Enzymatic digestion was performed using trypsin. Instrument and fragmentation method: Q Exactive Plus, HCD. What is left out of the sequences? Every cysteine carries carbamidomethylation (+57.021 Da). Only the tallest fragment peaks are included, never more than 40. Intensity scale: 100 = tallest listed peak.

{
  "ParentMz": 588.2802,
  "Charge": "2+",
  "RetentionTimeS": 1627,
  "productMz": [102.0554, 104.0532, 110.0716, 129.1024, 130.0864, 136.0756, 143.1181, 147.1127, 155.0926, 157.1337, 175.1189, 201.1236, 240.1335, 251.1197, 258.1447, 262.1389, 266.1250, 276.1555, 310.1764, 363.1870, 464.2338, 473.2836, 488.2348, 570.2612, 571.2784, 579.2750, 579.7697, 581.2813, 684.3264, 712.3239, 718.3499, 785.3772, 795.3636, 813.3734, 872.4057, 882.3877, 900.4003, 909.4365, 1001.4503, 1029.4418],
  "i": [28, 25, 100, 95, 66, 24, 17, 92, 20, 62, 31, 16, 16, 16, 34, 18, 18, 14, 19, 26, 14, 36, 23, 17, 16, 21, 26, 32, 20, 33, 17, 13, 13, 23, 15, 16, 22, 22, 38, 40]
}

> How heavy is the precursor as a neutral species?
That works out to 1174.546 Da: (m/z − 1.00728) × 2.

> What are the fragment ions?
147.1127 is y1 +K | 276.1555 is y2 +E | 363.1870 is y3 +S | 464.2338 is y4 +T | 581.2813 is b5 | 712.3239 is b6 +M | 813.3734 is b7 +T | 900.4003 is b8 +S | 1029.4418 is b9 +E | 129.1024 is y1-H2O | 130.0864 is y1-NH3 | 258.1447 is y2-H2O | 1001.4503 is y9-H2O | 795.3636 is b7-H2O | 882.3877 is b8-H2O | 684.3264 is a6 | 785.3772 is a7 | 872.4057 is a8 | 579.2750 is precursor-H2O++ | 579.7697 is precursor-NH3++ | 102.0554 is Imm-E | 104.0532 is Imm-M | 136.0756 is Imm-Y

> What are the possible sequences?
RYGGFMTSEK
Estimated confidence: 99%

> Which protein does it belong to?
Pro-opiomelanocortin (POMC, P01189), residues 236 to 245.